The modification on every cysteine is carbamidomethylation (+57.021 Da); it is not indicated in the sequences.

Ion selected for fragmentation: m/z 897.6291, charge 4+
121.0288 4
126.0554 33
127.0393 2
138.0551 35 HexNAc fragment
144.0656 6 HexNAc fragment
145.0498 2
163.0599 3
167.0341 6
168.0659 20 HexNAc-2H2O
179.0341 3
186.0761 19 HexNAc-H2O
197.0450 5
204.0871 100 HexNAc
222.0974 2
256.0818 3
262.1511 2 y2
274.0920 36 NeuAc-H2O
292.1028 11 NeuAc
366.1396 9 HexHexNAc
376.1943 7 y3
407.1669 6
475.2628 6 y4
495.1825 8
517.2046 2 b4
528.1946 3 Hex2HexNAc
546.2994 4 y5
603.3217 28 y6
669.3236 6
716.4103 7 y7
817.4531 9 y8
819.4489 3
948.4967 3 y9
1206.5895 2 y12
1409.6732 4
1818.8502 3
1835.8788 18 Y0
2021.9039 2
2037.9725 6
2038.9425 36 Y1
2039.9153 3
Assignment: WTNDLGSN[Glycan:HexNAc4Hex4NeuAc1]MTIGAVNSR
Certainty: 0.90
Other contenders: nothing close
Modifications: an N-glycan of composition HexNAc4Hex4NeuAc1 on N8
Calculated monoisotopic mass: 3586.4874 Da
Protein: Avidin (AVD, P02701)
Position in protein: 34-50
Taxon: Gallus gallus
Stretches of unproven order: W1-D4, G6-N8, S16-R17

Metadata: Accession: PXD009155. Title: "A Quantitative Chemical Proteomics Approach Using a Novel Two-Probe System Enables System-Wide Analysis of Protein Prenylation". Species in the dataset: Homo sapiens and Mus musculus. The protease used was trypsin. Run on Q Exactive.